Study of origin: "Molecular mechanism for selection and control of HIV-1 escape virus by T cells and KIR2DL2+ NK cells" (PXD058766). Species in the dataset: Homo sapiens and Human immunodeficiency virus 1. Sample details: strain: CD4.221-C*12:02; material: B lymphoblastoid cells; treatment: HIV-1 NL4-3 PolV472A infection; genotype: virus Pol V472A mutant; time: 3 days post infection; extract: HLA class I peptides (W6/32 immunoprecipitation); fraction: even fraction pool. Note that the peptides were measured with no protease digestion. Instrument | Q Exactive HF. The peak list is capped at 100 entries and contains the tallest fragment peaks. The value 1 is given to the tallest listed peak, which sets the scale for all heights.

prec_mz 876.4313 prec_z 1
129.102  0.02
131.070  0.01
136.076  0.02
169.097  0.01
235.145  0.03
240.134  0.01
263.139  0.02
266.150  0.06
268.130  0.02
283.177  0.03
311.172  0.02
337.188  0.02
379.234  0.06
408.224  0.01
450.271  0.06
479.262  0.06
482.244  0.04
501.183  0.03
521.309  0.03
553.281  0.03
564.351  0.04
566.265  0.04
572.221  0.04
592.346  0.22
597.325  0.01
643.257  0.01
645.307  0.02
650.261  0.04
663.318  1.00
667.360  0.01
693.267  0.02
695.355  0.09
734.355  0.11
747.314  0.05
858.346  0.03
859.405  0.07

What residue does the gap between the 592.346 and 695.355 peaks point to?
It works out to 103.009, which fits cysteine (C) (residue mass 103.009).

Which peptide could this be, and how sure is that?
1. AAAPPALCY	near certain, 99%

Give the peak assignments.
136.08 [Y immonium], 169.10 [int. AP], 240.13 [int. AAP], 266.15 [int. APP], 283.18 [a4+], 311.17 [b4+], 337.19 [int. AAPP], 379.23 [int. PPAL], 408.22 [b5+], 479.26 [b6+], 482.24 [int. PPALC], 564.35 [a7+], 566.27 [y5+], 592.35 [b7+], 663.32 [y6+], 667.36 [a8+], 695.36 [b8+], 734.36 [y7+], 859.41 [parent-NH3+]

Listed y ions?
y5, y6 and y7.

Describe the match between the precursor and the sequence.
The m/z should be 876.4284 in theory, so the error is +3.3 ppm.